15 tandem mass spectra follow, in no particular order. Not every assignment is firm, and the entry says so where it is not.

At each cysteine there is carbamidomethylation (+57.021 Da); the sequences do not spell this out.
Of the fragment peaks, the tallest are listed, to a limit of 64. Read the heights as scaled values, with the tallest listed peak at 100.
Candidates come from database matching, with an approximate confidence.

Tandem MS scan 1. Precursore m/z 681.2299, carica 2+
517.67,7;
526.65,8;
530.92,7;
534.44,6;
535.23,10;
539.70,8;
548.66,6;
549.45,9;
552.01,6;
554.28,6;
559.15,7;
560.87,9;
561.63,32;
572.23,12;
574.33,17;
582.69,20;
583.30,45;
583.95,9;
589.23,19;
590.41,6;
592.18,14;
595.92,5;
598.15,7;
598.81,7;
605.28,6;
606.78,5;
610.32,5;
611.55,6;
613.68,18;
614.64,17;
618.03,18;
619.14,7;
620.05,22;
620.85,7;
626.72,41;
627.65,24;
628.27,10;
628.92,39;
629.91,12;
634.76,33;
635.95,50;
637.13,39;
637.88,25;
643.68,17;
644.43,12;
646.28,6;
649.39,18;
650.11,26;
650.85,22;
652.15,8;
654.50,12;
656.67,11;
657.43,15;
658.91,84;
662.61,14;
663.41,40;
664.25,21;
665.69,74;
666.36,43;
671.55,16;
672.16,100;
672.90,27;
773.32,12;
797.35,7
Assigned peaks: no ion series assigned
Sequences that fit: no confident match

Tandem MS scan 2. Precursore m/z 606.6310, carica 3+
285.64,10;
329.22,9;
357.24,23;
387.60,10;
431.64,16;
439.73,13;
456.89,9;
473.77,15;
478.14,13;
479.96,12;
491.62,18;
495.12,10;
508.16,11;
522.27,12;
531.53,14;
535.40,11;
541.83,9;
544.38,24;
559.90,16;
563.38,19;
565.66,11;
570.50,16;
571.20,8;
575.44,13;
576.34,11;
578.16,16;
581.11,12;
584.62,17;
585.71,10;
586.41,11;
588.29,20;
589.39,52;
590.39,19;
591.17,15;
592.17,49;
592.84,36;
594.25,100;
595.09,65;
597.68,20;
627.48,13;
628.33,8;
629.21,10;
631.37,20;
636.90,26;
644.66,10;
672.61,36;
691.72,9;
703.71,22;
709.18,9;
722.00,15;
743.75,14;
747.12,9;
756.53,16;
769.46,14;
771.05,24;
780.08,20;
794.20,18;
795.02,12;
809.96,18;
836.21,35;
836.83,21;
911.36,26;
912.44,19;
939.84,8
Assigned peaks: no ion series assigned
Sequences that fit: not identified

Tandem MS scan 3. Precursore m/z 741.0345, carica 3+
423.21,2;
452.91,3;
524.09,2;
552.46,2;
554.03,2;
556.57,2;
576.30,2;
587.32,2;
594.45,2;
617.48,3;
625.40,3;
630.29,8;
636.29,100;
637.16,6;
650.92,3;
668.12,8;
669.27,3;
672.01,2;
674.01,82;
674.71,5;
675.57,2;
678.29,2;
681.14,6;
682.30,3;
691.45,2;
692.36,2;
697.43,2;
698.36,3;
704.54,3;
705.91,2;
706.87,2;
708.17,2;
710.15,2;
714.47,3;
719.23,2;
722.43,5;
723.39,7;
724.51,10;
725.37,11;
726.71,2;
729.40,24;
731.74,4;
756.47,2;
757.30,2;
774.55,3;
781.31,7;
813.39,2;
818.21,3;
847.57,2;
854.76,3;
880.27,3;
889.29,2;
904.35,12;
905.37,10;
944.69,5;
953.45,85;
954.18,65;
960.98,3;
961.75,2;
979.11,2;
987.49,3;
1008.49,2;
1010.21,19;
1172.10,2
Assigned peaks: 904.35 [y7], 681.14 [y11^2], 724.51 [y12^2], 953.45 [y16^2], 636.29 [y16^3], 1010.21 [y17^2], 674.01 [y17^3], 774.55 [b7], 668.12 [y17-H2O^3 or y17-NH3^3]
Sequences that fit:
#1 SDLPTM[Oxidation]LSQEAKPWTEIMK: 0.98
Error: +0.5 ppm

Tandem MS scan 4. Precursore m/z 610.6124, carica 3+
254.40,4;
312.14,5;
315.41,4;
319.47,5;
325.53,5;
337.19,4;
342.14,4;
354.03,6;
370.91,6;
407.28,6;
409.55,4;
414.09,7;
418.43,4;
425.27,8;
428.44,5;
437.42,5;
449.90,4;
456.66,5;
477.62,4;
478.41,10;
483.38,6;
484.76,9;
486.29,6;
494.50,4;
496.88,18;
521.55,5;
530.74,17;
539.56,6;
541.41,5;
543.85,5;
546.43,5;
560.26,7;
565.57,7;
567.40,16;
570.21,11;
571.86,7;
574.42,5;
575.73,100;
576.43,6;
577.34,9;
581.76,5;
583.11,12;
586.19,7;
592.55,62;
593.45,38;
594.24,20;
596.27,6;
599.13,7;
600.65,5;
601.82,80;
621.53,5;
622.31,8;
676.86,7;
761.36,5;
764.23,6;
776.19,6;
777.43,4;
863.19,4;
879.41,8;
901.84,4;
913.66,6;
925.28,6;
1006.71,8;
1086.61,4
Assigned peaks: no ion series assigned
Sequences that fit: unidentified

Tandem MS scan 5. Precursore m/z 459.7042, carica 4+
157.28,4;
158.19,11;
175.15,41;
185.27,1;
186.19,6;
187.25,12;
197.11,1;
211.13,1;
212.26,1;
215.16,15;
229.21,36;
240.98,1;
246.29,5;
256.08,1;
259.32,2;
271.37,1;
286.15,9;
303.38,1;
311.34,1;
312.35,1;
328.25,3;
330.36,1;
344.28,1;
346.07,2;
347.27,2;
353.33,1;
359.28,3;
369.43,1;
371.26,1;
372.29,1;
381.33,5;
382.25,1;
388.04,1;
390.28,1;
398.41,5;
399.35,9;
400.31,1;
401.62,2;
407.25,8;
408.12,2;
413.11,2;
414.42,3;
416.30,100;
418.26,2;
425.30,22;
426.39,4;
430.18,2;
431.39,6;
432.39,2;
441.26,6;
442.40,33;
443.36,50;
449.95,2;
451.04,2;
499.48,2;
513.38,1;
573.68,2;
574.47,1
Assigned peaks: no ion series assigned
Sequences that fit: none found

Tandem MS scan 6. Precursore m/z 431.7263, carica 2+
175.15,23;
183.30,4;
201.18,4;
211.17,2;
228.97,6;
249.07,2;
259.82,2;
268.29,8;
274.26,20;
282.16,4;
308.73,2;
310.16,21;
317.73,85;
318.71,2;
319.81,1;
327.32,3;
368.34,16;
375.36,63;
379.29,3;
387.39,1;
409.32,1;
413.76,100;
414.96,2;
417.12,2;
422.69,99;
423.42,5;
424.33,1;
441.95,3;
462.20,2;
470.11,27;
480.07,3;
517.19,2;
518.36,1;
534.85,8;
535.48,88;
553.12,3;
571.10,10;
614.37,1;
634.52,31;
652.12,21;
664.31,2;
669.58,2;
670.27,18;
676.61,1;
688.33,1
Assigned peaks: 175.15 [y1], 274.26 [y2], 375.36 [y3], 535.48 [y4], 268.29 [y4^2], 634.52 [y5], 317.73 [y5^2], 211.17 [b2-H2O], 310.16 [b3-H2O], 470.11 [b4-H2O], 670.27 [b6-H2O], 201.18 [a2], 422.69 [precursor-H2O^2]
Sequences that fit:
#1 EVVCTVR: 0.85
#2 anything else: 0.15
Error: +0.2 ppm

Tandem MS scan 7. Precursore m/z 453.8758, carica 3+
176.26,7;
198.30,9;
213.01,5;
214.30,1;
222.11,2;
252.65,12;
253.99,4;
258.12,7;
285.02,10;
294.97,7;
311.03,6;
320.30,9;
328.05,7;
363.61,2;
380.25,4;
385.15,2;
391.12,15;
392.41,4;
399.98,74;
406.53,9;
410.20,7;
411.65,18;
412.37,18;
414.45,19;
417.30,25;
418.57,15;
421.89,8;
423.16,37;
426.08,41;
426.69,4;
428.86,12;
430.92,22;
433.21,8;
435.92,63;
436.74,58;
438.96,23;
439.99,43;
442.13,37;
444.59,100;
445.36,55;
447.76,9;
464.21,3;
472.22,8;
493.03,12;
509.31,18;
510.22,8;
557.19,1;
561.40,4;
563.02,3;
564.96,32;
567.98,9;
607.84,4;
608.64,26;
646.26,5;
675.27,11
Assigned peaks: no ion series assigned
Sequences that fit: unknown

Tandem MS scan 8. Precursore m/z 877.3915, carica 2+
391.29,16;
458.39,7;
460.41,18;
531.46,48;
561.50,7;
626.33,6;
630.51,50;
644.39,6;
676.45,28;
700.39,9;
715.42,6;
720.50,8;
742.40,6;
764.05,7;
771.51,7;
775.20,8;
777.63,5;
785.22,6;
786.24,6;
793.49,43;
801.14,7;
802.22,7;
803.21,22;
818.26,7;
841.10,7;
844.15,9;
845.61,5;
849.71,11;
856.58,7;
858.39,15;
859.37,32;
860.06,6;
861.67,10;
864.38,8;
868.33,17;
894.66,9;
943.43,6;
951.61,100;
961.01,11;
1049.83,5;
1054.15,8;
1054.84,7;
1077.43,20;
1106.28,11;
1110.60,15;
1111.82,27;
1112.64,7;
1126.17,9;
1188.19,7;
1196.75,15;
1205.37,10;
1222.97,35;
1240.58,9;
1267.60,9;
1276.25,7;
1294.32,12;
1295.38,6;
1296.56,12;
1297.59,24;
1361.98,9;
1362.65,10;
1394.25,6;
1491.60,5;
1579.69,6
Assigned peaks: no ion series assigned
Sequences that fit: no confident match

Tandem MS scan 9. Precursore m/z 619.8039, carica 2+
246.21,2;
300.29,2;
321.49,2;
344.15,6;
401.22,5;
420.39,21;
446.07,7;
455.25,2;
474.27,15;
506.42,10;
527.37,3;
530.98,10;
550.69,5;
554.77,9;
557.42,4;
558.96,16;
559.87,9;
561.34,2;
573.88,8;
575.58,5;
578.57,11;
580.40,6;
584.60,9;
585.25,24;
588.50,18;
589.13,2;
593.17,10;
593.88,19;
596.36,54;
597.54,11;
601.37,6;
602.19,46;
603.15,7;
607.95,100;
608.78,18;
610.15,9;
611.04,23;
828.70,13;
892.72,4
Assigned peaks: no ion series assigned
Sequences that fit: none found

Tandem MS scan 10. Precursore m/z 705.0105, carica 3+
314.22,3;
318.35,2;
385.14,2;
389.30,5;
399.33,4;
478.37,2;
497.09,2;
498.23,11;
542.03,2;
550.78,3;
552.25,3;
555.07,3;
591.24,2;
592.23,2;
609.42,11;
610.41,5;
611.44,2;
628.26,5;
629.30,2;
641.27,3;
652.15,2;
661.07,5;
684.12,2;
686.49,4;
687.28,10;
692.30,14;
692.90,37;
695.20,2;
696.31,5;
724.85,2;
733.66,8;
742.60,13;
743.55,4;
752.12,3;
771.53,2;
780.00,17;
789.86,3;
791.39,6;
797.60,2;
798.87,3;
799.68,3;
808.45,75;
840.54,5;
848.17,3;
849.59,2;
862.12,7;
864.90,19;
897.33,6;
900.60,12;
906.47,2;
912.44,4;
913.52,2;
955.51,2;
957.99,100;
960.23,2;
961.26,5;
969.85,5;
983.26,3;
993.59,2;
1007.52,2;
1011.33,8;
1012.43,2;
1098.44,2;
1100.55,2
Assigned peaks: 780.00 [y13^2], 808.45 [y14^2], 864.90 [y15^2], 900.60 [y16^2], 957.99 [y17^2], 314.22 [b3], 498.23 [b5], 628.26 [b12^2], 742.60 [b14^2], 912.44 [b17^2]
Sequences that fit:
#1 VVDALGPYLDDPNNKPDDR: 0.98
Error: -1.3 ppm

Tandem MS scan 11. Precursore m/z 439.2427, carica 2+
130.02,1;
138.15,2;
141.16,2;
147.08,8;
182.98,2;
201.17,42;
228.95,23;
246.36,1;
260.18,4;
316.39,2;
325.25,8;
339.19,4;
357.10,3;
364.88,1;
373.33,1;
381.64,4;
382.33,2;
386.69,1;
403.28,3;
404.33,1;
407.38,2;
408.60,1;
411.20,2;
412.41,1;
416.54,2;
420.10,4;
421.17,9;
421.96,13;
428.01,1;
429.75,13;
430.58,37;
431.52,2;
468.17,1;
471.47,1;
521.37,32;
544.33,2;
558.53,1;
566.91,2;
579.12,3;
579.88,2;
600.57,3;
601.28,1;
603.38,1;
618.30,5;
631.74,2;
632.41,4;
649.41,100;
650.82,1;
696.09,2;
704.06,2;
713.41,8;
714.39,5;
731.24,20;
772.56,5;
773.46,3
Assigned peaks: no ion series assigned
Sequences that fit: not identified

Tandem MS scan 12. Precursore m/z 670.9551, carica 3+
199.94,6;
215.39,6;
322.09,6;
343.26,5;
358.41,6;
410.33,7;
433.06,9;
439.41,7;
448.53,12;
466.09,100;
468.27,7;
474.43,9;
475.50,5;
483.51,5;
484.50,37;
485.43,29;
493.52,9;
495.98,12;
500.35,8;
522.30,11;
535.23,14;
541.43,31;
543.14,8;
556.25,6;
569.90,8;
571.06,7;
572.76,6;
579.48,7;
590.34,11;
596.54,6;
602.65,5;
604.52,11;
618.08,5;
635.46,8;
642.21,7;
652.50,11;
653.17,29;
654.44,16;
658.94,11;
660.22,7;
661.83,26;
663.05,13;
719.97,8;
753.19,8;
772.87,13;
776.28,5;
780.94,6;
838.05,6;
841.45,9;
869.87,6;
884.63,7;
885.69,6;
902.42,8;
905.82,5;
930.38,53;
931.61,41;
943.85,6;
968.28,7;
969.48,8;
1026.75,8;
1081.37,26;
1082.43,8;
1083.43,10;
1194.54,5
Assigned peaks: no ion series assigned
Sequences that fit: unknown

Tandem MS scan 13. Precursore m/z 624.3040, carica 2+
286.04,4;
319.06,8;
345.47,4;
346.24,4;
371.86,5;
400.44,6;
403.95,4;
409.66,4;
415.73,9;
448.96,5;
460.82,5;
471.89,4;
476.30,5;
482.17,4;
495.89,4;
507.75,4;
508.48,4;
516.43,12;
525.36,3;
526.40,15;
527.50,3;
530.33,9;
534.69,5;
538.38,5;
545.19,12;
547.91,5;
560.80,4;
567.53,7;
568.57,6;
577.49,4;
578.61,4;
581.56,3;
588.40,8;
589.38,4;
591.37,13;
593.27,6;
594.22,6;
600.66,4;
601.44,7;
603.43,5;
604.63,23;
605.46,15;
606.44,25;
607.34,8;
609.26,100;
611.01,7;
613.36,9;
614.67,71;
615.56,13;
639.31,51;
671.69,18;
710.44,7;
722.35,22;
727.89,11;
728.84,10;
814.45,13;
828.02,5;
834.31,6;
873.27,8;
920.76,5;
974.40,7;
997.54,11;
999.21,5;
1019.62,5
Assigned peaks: 609.26 [y6], 722.35 [y7], 526.40 [b6], 639.31 [b7], 710.44 [b8], 527.50 [b6 13C]
Sequences that fit:
#1 GGSPNLIAYNGNA: 0.45
#2 anything else: 0.55

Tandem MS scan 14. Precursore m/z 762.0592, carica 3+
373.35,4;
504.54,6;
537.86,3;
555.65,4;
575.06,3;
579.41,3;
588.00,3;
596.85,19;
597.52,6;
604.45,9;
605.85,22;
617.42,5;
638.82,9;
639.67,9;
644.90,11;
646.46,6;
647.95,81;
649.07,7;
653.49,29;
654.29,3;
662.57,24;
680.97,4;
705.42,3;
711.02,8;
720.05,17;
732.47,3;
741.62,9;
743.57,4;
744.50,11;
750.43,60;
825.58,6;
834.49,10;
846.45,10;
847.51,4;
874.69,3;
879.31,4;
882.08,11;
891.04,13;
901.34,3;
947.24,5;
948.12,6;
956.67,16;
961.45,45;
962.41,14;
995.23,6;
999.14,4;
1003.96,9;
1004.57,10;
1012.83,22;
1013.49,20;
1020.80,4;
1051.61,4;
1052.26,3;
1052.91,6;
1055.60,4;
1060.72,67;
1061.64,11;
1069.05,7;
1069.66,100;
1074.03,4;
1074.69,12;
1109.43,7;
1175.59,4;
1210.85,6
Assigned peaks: 373.35 [y3], 617.42 [y5], 732.47 [y6], 846.45 [y7], 961.45 [y8], 1074.69 [y9], 537.86 [y9^2], 1175.59 [y10], 1012.83 [b18^2], 1069.05 [b19^2], 1003.96 [b18-NH3^2 or b18-H2O^2], 847.51 [y7 13C], 962.41 [y8 13C]
Sequences that fit:
#1 IITHPNFNGNTLDNDIMLIK at M+1: 0.85
#2 anything else: 0.15

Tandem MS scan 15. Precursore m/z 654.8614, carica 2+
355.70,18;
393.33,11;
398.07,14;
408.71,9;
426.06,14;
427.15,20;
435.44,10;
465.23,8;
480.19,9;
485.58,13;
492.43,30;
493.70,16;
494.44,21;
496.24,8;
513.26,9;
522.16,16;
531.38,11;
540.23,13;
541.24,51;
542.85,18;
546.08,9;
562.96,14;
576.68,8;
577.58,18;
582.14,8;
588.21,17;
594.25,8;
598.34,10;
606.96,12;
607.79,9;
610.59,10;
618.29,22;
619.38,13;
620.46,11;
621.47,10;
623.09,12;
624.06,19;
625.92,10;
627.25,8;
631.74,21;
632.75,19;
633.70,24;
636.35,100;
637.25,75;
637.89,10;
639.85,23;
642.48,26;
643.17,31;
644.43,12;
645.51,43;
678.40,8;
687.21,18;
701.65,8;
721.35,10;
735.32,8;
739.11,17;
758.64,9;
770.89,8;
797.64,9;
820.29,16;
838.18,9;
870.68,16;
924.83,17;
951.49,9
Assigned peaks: no ion series assigned
Sequences that fit: no confident match

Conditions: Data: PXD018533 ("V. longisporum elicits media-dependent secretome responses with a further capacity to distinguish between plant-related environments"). The material is from Verticillium longisporum. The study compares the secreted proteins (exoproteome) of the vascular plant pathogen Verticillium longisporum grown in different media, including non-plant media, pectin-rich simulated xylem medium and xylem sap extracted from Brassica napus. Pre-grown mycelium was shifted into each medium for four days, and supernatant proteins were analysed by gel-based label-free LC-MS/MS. Conditions of this sample: strain: Vl43; material: culture supernatant (exoproteome); medium: simulated xylem medium; time: 4 days in test medium after 4 days pre-culture. Protein digestion was performed with trypsin. MS/MS on LTQ Orbitrap Velos, fragmentation by CID. Expect fragment mass errors of up to 0.5 m/z.